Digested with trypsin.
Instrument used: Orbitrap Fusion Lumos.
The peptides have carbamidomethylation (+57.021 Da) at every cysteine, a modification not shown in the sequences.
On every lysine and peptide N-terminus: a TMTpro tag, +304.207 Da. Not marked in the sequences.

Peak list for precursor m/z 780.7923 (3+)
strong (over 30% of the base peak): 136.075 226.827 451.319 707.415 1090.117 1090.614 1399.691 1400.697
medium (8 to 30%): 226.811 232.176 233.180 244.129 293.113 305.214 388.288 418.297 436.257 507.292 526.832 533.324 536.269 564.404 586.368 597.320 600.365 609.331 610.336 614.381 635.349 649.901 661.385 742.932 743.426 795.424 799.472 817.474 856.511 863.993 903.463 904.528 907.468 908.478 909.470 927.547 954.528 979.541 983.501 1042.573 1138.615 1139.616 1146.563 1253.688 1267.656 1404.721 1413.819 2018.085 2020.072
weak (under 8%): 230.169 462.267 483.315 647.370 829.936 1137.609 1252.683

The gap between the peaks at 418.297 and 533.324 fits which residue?
The distance between the peaks is 115.027, which fits the residue mass of aspartate (D), 115.027.

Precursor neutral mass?
Taking the proton mass 1.00728 off the m/z and then multiplying by 3 gives 2339.355 Da.

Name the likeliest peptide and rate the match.
IDKSFVDALEYK
Probability correct: 99%

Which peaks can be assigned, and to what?
451.319 y(1) +K, 614.381 y(2) +Y, 743.426 y(3) +E, 856.511 y(4) +L, 927.547 y(5) +A, 1042.573 y(6) +D, 904.528 y(10)^2, 418.297 b(1) +I, 533.324 b(2) +D, 483.315 b(3)^2 +K, 526.832 b(4)^2 +S, 600.365 b(5)^2 +F, 649.901 b(6)^2 +V, 1413.819 b(7) +D, 707.415 b(7)^2, 742.932 b(8)^2 +A, 799.472 b(9)^2 +L, 863.993 b(10)^2 +E, 136.075 Y immonium, 305.214 tag ion

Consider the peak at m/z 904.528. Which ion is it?
That peak, m/z 904.528, is y(10)^2: the last 10 residues (KSFVDALEYK), charge 2+.

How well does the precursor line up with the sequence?
Calc. m/z 780.7926, error -0.3 ppm.

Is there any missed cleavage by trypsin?
1 skipped, after K3.

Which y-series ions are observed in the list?
y1, y2, y3, y4, y5, y6 and y10.